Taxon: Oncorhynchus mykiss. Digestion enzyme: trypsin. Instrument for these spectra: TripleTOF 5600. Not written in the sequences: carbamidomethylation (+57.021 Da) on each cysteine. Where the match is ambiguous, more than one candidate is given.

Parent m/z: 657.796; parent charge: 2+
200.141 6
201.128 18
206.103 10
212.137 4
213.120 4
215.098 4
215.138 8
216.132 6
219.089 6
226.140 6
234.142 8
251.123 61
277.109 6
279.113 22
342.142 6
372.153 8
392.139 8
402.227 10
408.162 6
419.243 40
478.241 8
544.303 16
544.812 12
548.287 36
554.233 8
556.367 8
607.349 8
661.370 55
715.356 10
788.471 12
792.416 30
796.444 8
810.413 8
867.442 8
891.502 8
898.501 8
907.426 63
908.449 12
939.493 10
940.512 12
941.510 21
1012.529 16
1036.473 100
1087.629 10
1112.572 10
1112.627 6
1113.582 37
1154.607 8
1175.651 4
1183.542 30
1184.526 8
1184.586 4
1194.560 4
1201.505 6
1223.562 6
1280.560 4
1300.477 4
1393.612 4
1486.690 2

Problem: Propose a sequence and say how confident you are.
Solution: MFEDMIEPFR (confidence 0.99)

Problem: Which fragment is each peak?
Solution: 419.243 = y3, 548.287 = y4, 661.370 = y5, 792.416 = y6, 907.426 = y7, 1036.473 = y8, 1183.542 = y9, 279.113 = b2, 408.162 = b3, 251.123 = a2

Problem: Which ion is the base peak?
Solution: Assignment for m/z 1036.473: y8, i.e. the last 8 residues (EDMIEPFR), charge 1+.

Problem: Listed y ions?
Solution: y3, y4, y5, y6, y7, y8 and y9.